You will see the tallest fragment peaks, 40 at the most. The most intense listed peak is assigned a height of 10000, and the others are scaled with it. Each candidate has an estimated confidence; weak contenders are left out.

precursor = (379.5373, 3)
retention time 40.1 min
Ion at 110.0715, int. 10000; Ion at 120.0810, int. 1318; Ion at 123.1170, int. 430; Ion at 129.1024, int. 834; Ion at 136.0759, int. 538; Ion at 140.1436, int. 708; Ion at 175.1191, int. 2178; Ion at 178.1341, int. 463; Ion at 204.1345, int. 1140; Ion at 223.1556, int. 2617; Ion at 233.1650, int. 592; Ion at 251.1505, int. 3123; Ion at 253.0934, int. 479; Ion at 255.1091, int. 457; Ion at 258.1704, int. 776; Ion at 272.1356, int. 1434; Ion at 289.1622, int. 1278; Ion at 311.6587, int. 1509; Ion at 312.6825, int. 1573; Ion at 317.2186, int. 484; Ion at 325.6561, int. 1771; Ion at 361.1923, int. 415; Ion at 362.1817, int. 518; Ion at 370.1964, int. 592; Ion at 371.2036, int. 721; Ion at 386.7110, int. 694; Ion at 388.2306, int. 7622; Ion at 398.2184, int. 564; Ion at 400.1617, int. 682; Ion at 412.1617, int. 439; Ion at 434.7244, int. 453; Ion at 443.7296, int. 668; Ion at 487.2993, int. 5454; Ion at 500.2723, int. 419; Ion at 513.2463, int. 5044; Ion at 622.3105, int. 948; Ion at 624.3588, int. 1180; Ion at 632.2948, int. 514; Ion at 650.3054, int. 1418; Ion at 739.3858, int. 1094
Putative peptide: HLFDHVVNR
Reliability: 99%
Matched intensity: 85%
Bond coverage: 8 of 8
Protein: Unconventional myosin-VI (MYO6, Q9UM54)
Protein positions: 430-438
Species: Homo sapiens
Precursor neutral mass: 1135.590 Da
Peak identities: y1 (175.1191), y2 (289.1622), y3 (388.2306), y4 (487.2993), y5 (624.3588), y5^2+ (312.6825), y6 (739.3858), y6^2+ (370.1964), y7^2+ (443.7296), y8^2+ (500.2723), b2 (251.1505), b3 (398.2184), b4 (513.2463), b5 (650.3054), b5^2+ (325.6561), y2-NH3 (272.1356), y3-NH3 (371.2036), y6-H2O^2+ (361.1923), y7-H2O^2+ (434.7244), b5-H2O (632.2948), a2 (223.1556), a5 (622.3105), internal-DH (253.0934), internal-FDH (400.1617), imm. H (110.0715), imm. F (120.0810)

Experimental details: Sample source (organism): Homo sapiens. A protease was not used on the sample before the peptides were measured. Recorded with HCD fragmentation (instrument: Orbitrap Fusion Lumos).